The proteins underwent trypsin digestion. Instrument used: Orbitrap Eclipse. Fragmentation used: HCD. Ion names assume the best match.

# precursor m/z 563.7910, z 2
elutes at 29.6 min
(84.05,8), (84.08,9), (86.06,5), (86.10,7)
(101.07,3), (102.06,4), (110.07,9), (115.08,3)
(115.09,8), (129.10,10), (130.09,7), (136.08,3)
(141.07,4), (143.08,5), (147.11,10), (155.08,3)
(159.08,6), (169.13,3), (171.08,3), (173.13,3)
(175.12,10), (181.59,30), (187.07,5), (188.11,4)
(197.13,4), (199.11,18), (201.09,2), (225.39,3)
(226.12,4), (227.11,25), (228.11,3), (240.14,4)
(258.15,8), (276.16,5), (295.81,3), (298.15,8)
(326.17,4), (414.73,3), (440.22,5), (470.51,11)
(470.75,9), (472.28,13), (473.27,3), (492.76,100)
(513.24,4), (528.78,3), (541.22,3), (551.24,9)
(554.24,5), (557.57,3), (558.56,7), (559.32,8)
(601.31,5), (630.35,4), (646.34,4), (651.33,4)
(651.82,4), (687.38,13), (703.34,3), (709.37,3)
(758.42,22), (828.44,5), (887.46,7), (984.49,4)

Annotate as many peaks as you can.
y10++ 492.76 | internal PE 227.11 | y8+ 758.42 | internal PE-CO 199.11 | y7+ 687.38 | y4+ 472.28 | y1-H2O+ 129.10 | y1+ 147.11 | imm. K-NH3 84.08 | imm. E-H2O 84.05 | y2-H2O+ 258.15 | a2+ 115.09 | y5+ 559.32 | internal APE 298.15 | y9+ 887.46 | y1-NH3+ 130.09 | internal AS 159.08 | b2+ 143.08 | y2+ 276.16 | b5+ 440.22 | y6+ 630.35 | imm. E 102.06 | internal PVE 326.17 | internal PEAGAS 513.24 | internal PV 197.13 | internal AS-H2O 141.07 | b3+ 240.14 | internal PV-CO 169.13 | internal EA 201.09

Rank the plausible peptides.
AAPEAGASPVEK
Estimated probability: 99%

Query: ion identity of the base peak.
Assignment for m/z 492.76: y10++, i.e. the last 10 residues (PEAGASPVEK), charge 2+.

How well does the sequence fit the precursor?
The error is +0.7 ppm relative to the theoretical m/z of 563.7906.